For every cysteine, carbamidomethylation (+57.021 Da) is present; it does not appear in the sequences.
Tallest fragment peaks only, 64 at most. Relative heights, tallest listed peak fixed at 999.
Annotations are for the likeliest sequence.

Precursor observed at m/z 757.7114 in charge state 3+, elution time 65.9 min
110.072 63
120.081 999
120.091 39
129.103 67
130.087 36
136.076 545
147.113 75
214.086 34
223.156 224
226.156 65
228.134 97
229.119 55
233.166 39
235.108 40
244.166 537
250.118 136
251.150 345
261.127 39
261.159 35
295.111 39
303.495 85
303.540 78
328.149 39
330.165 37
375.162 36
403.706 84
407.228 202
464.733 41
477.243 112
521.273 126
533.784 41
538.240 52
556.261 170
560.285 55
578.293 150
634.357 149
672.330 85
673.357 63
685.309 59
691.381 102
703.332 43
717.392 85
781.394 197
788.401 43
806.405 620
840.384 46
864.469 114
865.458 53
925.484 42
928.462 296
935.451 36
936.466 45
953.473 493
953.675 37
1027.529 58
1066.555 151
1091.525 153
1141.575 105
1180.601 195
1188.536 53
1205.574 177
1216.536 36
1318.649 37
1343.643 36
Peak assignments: y1 at 147.11; y2 at 244.17; y3 at 407.23; y4 at 521.27; y5 at 634.36; y6 at 781.39; y7 at 928.46; y7²⁺ at 464.73; y8 at 1091.53; y9 at 1205.57; y10 at 1318.65; b2 at 251.15; b4 at 477.24; b5 at 578.29; b6 at 691.38; b7 at 806.41; b7²⁺ at 403.71; b8 at 953.47; b9 at 1066.56; b9²⁺ at 533.78; b10 at 1180.60; b11²⁺ at 672.33; y1-H2O at 129.10; y1-NH3 at 130.09; y2-H2O at 226.16; y6-CH4SO at 717.39; y8-CH4SO at 1027.53; y9-CH4SO at 1141.58; y9-NH3 at 1188.54; b5-H2O at 560.29; b7-H2O at 788.40; a2 at 223.16; a8 at 925.48; internal-LN at 228.13; internal-LD at 229.12; internal-FL-CO at 233.17; internal-M[Oxidation]L at 261.13; internal-FL at 261.16; internal-FM[Oxidation] at 295.11; internal-PET at 328.15; internal-TLD at 330.17; internal-PETLD at 556.26; internal-PETLDF at 703.33; immonium H at 110.07; immonium F at 120.08; immonium Y at 136.08
Plausible peptides:
#1 HLPETLDFLNYFM[Oxidation]LNYPK | 99%
Formula: C108H155N23O29S
Matched intensity: 88%
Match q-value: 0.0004
Measured neutral mass: 2270.112 Da
Residues whose order the peaks leave open: H1-L2, P3-E4

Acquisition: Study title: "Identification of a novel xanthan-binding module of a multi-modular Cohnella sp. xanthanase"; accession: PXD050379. Species: Cohnella sp. Sample details: strain: 56 VKM B-36720; genome: JAZDQE000000000; material: culture supernatant (secretome); extract: in-gel tryptic digest. The proteins underwent trypsin digestion. MS/MS on Q Exactive HF, fragmentation by HCD.